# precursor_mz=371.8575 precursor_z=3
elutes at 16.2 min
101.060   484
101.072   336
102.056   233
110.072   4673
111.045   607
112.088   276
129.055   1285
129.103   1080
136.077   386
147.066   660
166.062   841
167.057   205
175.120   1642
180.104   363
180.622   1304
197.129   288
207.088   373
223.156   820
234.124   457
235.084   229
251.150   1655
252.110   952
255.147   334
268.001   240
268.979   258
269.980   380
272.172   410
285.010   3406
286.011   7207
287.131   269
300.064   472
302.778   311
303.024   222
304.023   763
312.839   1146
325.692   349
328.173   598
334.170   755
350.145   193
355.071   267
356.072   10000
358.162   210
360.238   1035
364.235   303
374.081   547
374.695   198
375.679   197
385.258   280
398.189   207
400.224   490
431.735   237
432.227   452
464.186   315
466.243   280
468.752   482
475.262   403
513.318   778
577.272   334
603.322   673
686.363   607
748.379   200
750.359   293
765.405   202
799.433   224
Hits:
1. HNPN[Deamidated]HQLPR - strong
PTMs: deamidation on N4 | Theoretical neutral mass: 1112.5475 Da
Identified fragments: 101.072 imm(Q), 110.072 imm(H), 112.088 imm(R-NH3), 175.120 y1, 235.084 b2-NH3, 252.110 b2, 255.147 y2-NH3, 272.172 y2, 325.692 y5²⁺, 374.695 y6-NH3²⁺, 385.258 y3, 431.735 y7²⁺, 513.318 y4, 748.379 y6-NH3, 765.405 y6

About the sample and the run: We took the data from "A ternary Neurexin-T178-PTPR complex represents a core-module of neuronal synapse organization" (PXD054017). The study covers Mus musculus and Rattus norvegicus. Protease: trypsin. Precursor fragmentation: HCD.